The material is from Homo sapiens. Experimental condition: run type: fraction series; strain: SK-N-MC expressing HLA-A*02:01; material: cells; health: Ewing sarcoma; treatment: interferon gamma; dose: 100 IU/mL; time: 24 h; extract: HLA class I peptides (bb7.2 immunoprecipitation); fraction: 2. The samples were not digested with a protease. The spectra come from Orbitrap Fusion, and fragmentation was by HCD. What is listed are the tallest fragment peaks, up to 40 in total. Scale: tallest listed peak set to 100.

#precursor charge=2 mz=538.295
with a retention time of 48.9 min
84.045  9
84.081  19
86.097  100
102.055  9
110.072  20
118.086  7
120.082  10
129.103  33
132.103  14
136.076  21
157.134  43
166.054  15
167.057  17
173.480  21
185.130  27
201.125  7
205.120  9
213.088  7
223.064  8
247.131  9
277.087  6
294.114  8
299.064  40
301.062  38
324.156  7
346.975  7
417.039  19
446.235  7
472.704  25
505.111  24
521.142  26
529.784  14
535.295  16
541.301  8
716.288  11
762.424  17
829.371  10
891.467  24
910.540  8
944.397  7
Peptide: ALENLKIQM(ox) (prob. 0.99)
Mods: oxidation on M9
Calculated monoisotopic mass: 1074.5743 Da
Share of listed intensity explained: 45%
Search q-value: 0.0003
Organism: Homo sapiens
Neutral mass: 1074.575 Da
Peak assignments:
166.05  y(1)
294.11  y(2)
535.30  y(4)
762.42  y(6)
891.47  y(7)
446.24  y(7)^2
185.13  b(2)
541.30  b(5)
910.54  b(8)
277.09  y(2)-NH3
157.13  a(2)
529.78  precursor-NH3^2
84.05  immonium E-H2O
84.08  immonium K-NH3
86.10  immonium L/I
102.06  immonium E